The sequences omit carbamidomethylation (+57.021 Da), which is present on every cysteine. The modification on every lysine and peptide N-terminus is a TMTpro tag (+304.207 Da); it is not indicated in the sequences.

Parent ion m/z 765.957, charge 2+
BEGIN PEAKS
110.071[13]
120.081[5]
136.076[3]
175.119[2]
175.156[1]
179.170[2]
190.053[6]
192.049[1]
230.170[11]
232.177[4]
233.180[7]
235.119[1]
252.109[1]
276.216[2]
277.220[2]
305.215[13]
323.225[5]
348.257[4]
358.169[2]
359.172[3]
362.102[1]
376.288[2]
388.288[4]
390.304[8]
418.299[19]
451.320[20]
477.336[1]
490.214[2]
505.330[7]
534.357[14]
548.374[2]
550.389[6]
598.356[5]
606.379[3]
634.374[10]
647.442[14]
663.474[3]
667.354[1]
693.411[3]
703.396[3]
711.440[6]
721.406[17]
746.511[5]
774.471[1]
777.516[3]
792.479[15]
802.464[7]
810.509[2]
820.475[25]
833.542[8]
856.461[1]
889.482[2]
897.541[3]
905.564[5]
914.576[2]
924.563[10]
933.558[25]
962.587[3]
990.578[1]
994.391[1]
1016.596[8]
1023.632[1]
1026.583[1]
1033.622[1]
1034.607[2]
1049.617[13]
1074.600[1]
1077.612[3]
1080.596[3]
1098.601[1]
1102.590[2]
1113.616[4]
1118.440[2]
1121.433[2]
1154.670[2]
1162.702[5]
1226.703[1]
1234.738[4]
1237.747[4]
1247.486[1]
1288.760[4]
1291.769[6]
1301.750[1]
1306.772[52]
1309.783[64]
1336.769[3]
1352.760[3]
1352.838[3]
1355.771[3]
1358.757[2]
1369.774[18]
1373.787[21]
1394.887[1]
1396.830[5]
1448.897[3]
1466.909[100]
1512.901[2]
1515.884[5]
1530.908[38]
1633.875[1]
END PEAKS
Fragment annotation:
- whole tag, 305.215
- a1, 390.304
- b1, 418.299
- y1, 451.320
- a2, 477.336
- b2, 505.330
- y2-CH4SO, 534.357
- y2, 598.356
- a3, 606.379
- b3, 634.374
- y3-CH4SO, 647.442
- a4, 693.411
- b4-H2O, 703.396
- y3, 711.440
- b4, 721.406
- y4-CH4SO, 746.511
- a5, 792.479
- b5-H2O, 802.464
- y4, 810.509
- b5, 820.475
- y5-CH4SO, 833.542
- y5, 897.541
- a6, 905.564
- b6, 933.558
- y6-CH4SO, 962.587
- b7-CH4SO, 1016.596
- y6, 1026.583
- y7-CH4SO, 1049.617
- b7, 1080.596
- y7, 1113.616
- precursor, 1530.908
Putative peptide: LSESVLM[+15.9949]K
Estimated confidence: 0.99
Elemental formula: C55[13C]14H121N11[15N]4O20S
Share of listed intensity explained: 41%
Backbone bonds with an ion: 7 of 7
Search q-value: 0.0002
Observed mass: 1529.899 Da

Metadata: The sample derives from Rattus norvegicus. Experimental condition: material: hippocampus; time: aged (70 weeks old at start); tmt mix: ethanol gavage and water gavage rats; fraction: 9. Peptides were produced with trypsin as the protease. Mass spectrometer: Q Exactive HF.